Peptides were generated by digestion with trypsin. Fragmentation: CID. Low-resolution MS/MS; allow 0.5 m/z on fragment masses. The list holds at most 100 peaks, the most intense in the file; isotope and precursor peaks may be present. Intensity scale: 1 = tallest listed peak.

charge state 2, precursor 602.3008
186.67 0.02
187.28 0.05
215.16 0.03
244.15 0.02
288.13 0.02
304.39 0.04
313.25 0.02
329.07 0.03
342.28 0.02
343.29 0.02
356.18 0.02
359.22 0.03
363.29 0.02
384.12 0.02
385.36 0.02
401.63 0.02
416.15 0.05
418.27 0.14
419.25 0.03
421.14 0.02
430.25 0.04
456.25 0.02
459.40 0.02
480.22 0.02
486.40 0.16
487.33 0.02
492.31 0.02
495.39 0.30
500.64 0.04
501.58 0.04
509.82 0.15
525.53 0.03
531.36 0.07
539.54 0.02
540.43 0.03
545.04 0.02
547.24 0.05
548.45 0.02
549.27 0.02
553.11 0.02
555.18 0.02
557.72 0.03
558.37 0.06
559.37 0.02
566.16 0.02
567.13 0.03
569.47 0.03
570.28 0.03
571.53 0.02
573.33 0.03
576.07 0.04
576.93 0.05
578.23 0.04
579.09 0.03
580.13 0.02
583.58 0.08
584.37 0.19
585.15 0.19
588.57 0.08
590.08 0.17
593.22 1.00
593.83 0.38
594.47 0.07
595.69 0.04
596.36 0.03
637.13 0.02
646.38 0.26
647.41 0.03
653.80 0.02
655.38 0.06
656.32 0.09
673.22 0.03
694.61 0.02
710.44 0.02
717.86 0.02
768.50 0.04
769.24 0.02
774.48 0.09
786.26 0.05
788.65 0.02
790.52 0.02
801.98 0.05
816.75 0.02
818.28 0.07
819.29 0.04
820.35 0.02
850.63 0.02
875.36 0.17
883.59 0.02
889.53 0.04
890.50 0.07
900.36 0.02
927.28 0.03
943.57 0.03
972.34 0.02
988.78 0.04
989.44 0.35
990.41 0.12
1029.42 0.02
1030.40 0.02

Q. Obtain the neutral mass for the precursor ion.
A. 1202.587 Da = 2 × (m/z − 1.00728).

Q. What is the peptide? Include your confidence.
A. TLNTQDLNER
Confidence in the match: 99%
Competing matches: none

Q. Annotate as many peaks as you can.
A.
* 187.28 = a2
* 215.16 = b2
* 418.27 = y3
* 419.25 = y3+i
* 430.25 = b4
* 486.40 = y8-H2O^2
* 495.39 = y8^2
* 531.36 = y4
* 540.43 = b5-H2O
* 558.37 = b5
* 559.37 = b5+i
* 593.22 = parent-H2O^2
* 646.38 = y5
* 647.41 = y5+i
* 655.38 = b6-H2O
* 656.32 = b6-NH3
* 768.50 = b7-H2O
* 774.48 = y6
* 875.36 = y7
* 989.44 = y8
* 990.41 = y8+i